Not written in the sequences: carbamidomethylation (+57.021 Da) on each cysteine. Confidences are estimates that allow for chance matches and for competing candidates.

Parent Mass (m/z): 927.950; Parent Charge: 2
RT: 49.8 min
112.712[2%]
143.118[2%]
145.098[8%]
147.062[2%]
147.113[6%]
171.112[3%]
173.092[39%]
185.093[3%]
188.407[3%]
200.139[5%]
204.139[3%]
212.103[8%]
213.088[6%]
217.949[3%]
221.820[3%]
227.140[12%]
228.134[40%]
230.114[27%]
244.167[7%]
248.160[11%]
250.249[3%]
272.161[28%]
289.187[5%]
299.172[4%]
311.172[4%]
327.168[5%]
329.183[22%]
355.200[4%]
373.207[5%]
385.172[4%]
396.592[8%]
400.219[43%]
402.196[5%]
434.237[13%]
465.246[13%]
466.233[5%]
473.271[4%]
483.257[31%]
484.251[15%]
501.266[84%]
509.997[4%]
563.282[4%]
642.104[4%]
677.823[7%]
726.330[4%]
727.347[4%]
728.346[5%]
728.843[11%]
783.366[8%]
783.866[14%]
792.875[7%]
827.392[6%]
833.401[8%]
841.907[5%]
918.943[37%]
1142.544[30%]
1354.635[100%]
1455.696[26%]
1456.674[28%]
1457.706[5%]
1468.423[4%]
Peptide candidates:
* TAVQTPDPAFTYEWTK - 99%
Formula: C86H123N19O27
Calculated monoisotopic mass: 1853.8836 Da
Observed mass: 1853.885 Da
Interpreted peaks: 143.12 -> internal-AV-CO, 145.10 -> a2+, 147.11 -> y1+, 171.11 -> internal-AV, 173.09 -> b2+, 185.09 -> internal-PD-CO, 200.14 -> internal-VQ-CO, 212.10 -> internal-QT-H2O, 213.09 -> internal-PD, 228.13 -> internal-VQ, 230.11 -> internal-QT, 244.17 -> a3+, 248.16 -> y2+, 272.16 -> b3+, 299.17 -> internal-AVQ, 311.17 -> internal-VQT-H2O, 327.17 -> internal-QTP, 329.18 -> internal-VQT, 400.22 -> b4+, 434.24 -> y3+, 473.27 -> a5+, 483.26 -> b5-H2O+, 501.27 -> b5+, 563.28 -> y4+, 677.82 -> y11++, 728.35 -> y12++, 783.37 -> y13-H2O++, 783.87 -> y13-NH3++, 827.39 -> y6+, 833.40 -> y14-NH3++, 841.91 -> y14++, 918.94 -> precursor-H2O++, 1142.54 -> y9+, 1354.64 -> y11+, 1455.70 -> y12+

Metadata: The sample originates from Homo sapiens. Ion dissociation was performed by HCD.